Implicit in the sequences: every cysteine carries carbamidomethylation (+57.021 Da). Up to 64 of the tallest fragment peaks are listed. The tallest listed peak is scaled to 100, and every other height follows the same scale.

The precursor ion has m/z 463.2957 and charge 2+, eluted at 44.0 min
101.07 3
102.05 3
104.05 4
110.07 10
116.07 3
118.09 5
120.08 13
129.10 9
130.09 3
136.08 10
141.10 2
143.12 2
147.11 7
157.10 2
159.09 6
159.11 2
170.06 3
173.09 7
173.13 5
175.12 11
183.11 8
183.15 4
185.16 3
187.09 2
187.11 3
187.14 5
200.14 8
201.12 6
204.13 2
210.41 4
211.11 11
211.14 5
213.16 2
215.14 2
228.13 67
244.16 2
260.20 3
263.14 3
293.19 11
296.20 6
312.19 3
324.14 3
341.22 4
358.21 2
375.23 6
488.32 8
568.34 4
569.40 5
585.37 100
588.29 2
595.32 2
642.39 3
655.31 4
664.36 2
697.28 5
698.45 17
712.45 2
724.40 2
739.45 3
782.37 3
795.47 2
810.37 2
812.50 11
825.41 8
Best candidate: INIPITVR [secure]
Matched intensity: 64% | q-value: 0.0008 | Protein match: DNA replication licensing factor MCM5 (LOC116287577, A0A6P8H3U6) | Measured neutral mass: 924.577 Da
Peak labels:
- 175.12: y1
- 375.23: y3
- 488.32: y4
- 585.37: y5
- 293.19: y5(2+)
- 698.45: y6
- 812.50: y7
- 228.13: b2
- 341.22: b3
- 358.21: y3-NH3
- 568.34: y5-NH3
- 795.47: y7-NH3
- 211.11: b2-NH3
- 200.14: a2
- 173.13: internal TV-CO
- 183.11: internal TV-H2O
- 183.15: internal IP-CO
- 187.14: internal IT-CO
- 201.12: internal TV
- 211.14: internal IP
- 215.14: internal IT
- 312.19: internal PIT

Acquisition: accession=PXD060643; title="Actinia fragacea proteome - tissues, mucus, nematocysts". The sample was obtained from Actinia fragacea. Digestion was done with trypsin. Spectra from Q Exactive HF.